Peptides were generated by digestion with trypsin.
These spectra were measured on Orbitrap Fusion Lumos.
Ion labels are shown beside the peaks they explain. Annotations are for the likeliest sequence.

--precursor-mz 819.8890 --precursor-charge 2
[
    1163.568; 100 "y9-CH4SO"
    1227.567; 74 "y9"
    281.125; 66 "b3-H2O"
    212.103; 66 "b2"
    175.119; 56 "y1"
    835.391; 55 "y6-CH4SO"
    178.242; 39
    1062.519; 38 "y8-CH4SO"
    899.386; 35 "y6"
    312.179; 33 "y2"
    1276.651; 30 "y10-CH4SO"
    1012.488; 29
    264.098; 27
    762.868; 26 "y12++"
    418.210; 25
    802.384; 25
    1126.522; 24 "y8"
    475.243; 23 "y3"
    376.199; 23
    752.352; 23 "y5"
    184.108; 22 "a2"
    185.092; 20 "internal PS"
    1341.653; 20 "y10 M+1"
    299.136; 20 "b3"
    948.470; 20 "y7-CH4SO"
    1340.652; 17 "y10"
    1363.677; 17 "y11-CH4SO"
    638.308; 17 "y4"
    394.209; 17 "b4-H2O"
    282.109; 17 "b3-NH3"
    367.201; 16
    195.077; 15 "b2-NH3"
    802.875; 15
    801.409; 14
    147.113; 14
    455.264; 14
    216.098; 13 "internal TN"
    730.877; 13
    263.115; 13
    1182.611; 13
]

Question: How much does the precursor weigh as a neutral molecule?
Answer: 1637.763 Da, from (m/z − 1.00728) × 2.

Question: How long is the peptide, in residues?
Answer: Number of residues: 13.

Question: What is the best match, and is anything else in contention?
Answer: NPSITNIM(ox)NYYHR
ID confidence: 99%

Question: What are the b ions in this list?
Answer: b2 and b3.

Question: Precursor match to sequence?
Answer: Computed m/z 819.8883, giving +0.9 ppm error.

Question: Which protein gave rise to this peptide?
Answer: Peptidase M16 (CTM58_01135, A0A2M8TSA9), residues 252 to 264 (not unique: other genes encoding it, 13).

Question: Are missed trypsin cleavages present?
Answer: No site was missed.